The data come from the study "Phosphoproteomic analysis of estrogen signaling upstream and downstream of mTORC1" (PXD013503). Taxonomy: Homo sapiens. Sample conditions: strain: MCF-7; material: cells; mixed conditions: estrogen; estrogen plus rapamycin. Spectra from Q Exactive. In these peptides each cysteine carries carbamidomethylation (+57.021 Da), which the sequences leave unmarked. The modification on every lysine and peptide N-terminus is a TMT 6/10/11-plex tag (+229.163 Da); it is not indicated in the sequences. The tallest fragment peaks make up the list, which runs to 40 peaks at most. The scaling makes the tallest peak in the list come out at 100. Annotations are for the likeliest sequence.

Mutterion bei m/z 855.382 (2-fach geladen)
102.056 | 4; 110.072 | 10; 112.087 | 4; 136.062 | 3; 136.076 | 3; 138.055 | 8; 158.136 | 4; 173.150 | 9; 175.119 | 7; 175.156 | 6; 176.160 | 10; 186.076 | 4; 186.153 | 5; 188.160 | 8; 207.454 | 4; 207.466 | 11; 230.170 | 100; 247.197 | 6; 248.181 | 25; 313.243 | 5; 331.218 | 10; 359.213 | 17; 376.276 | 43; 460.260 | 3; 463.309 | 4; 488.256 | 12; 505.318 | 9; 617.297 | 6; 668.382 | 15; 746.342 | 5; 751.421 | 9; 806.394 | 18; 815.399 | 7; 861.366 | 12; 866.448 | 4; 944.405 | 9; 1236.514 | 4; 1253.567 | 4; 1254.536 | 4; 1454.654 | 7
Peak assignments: 376.28: y1, 505.32: y2, 668.38: y3, 359.21: b1, 488.26: b2, 617.30: b3, 746.34: b4, 861.37: b5, 751.42: y4-H3PO4, 866.45: y5-H3PO4, 1253.57: y8-H3PO4, 944.41: b6-H3PO4, 1236.51: b8-H3PO4, 331.22: a1, 460.26: a2, 806.39: precursor-H3PO4^2, 102.06: imm. E, 136.08: imm. Y, 230.17: whole tag
Top hit: EEEEDT[+79.9663]YEK
Confidence in the match: very strong, 99%
Other possibilities: nothing close
Modifications: phosphorylation on T6
Calculated monoisotopic mass: 1708.7486 Da
Intensity explained: 65%
Bond coverage: 8 of 8
Observed mass: 1708.749 Da
Order taken from the database: none